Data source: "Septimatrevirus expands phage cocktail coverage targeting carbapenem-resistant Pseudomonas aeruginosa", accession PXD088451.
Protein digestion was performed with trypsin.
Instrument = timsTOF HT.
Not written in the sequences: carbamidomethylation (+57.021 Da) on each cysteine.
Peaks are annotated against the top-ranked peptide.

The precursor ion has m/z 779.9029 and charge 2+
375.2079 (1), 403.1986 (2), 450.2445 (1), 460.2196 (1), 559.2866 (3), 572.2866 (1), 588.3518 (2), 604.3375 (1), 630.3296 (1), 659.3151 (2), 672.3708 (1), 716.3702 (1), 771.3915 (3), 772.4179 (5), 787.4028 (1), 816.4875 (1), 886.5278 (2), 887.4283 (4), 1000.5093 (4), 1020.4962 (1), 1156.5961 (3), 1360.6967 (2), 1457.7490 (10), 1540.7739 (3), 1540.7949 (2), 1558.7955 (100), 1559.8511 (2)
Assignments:
y_4	572.2866
y_5 +S	659.3151
y_7 +DL	887.4283
y_8 +L	1000.5093
y_10 +GV	1156.5961
y_12 +GF	1360.6967
y_13 +P	1457.7490
b_4	403.1986
b_5 +G	460.2196
b_6 +V	559.2866
b_7 +L	672.3708
b_8 +D	787.4028
prec-NH3++	771.3915
prec	1558.7955
Proposed sequence: TPGFGVLDLSAYYR (99%)
Molecular formula: C73H107N17O21; Monoisotopic mass: 1557.7827 Da; Bond coverage: 9 of 13; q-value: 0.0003; Measured neutral mass: 1557.791 Da; Residues whose order the peaks leave open: G3-F4, A11-R14